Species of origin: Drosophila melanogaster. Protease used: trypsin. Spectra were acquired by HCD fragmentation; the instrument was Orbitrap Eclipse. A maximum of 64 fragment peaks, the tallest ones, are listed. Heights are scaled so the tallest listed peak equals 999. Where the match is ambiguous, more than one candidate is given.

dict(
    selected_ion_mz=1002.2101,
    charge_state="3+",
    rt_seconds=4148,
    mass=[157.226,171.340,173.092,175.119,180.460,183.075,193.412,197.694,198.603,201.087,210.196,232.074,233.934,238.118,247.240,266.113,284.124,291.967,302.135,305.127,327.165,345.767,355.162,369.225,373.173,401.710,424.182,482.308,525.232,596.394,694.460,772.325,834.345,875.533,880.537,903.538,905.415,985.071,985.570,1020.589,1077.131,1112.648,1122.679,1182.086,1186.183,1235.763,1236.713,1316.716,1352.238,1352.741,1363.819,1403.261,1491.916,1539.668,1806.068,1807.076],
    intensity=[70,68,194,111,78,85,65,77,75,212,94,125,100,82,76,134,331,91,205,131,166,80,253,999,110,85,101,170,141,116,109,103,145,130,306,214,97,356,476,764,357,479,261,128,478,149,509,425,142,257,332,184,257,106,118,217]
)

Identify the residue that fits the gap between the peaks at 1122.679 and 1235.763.
The distance between the peaks is 113.084, which fits the residue mass of leucine or isoleucine (L/I), 113.084.

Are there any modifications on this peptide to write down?
Yes, this peptide has carbamidomethylation on C5.

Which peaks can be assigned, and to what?
  175.119 y1+ +R
  369.225 y3+ +PP
  482.308 y4+ +L
  694.460 y6+ +VL
  880.537 y7+ +W
  1122.679 y9+ +NK
  1235.763 y10+ +I
  1363.819 y11+ +Q
  1491.916 y12+ +K
  1806.068 y16+
  903.538 y16++
  985.071 y17++ +Y
  1020.589 y18++ +A
  1077.131 y19++ +L
  1112.648 y20++ +A
  1186.183 y21++ +F
  1236.713 y22++ +T
  1316.716 y23++ +C[Carbamidomethyl]
  1352.238 y24++ +A
  201.087 b2+ +EA
  302.135 b3+ +T
  373.173 b4+ +A
  183.075 b2-H2O+
  284.124 b3-H2O+
  355.162 b4-H2O+
  834.345 b8-H2O+
  173.092 a2+
  232.074 int AC[Carbamidomethyl]
  985.570 y17++ M+1
  1352.741 y24++ M+1
  1807.076 y16+ M+1

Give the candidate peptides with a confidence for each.
EATAC[Carbamidomethyl]TFALAYGSAVKQINKWVLLPPR, high

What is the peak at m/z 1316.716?
The ion observed at m/z 1316.716 is y23++. It represents the last 23 residues (CTFALAYGSAVKQINKWVLLPPR), charge 2+.

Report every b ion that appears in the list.
b2, b3 and b4.

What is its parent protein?
Apolipophorins (apolpp, Q9V496), residues 3007 to 3033; it is shared, with other genes numbering 1.

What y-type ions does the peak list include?
y1, y3, y4, y6, y7, y9, y10, y11, y12, y16, y17, y18, y19, y20, y21, y22, y23 and y24.